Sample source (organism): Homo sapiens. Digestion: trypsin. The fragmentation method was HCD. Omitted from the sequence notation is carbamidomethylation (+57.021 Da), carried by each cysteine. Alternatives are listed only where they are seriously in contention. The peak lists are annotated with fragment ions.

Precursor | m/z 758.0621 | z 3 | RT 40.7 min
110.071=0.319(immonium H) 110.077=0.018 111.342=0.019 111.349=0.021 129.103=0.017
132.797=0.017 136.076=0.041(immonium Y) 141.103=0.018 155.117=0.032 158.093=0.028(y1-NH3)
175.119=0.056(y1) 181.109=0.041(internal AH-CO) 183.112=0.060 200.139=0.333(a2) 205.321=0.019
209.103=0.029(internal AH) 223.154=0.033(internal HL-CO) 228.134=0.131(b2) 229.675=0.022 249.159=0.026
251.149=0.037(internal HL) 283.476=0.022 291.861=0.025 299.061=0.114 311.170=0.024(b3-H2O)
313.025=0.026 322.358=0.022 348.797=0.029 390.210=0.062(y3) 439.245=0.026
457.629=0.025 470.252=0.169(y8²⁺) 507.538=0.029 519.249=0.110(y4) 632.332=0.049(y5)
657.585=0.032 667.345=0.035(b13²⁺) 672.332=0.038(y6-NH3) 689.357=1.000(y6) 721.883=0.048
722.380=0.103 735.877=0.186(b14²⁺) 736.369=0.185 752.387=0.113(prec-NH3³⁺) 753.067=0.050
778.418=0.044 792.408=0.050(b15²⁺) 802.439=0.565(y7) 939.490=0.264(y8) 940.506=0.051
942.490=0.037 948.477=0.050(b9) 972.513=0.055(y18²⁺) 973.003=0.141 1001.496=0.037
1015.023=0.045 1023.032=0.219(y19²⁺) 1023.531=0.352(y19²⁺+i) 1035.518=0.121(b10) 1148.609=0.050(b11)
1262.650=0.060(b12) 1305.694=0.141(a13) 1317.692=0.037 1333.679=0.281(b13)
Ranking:
* NLTGTARYASINAHLGIEQSR, firm
Mass error: -3.3 ppm
Explained intensity: 78%
Bond coverage: 13 of 20
Species: Homo sapiens
Measured neutral mass: 2271.164 Da